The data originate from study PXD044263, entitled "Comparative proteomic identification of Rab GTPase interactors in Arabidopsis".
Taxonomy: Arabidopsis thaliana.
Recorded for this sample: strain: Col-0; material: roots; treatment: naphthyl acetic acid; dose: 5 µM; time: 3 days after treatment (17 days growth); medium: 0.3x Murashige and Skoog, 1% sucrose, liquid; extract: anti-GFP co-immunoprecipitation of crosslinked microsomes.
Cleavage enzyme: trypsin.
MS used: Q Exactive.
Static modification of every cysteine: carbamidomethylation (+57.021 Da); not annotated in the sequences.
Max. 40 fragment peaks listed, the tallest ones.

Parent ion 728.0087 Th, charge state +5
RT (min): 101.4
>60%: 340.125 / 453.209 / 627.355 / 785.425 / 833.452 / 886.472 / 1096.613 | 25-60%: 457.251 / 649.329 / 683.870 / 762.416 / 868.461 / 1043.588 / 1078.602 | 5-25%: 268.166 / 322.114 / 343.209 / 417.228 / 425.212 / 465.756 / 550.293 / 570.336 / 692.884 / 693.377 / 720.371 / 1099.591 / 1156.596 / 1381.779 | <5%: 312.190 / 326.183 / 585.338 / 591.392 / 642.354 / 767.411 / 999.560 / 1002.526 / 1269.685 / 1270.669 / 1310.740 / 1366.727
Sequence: DSHIPVLAPLPIGFAVFMVHLATIPITGTGINPAR (prob. 0.99)
Modified residues: none; Molecular formula: C170H271N43O43S; Theoretical neutral mass: 3635.0062 Da; Error: +0.3 ppm; Share of listed intensity explained: 87%; Source protein: Aquaporin PIP2-7 (PIP2-7, P93004); Protein positions: 190-224
Peak labels:
y3: 343.209
y4: 457.251
y5: 570.336
y6: 627.355
y8: 785.425
y9: 886.472
y10: 999.560
y11: 1096.613
y14: 1381.779
b3: 340.125
b4: 453.209
b6: 649.329
b7: 762.416
b8: 833.452
b8++: 417.228
b9++: 465.756
b10: 1043.588
b13: 1310.740
y3-NH3: 326.183
y8-H2O: 767.411
y9-H2O: 868.461
y11-H2O: 1078.602
b3-H2O: 322.114
a4: 425.212
int(PIG): 268.166
int(TIP): 312.190
int(PIGFAV): 585.338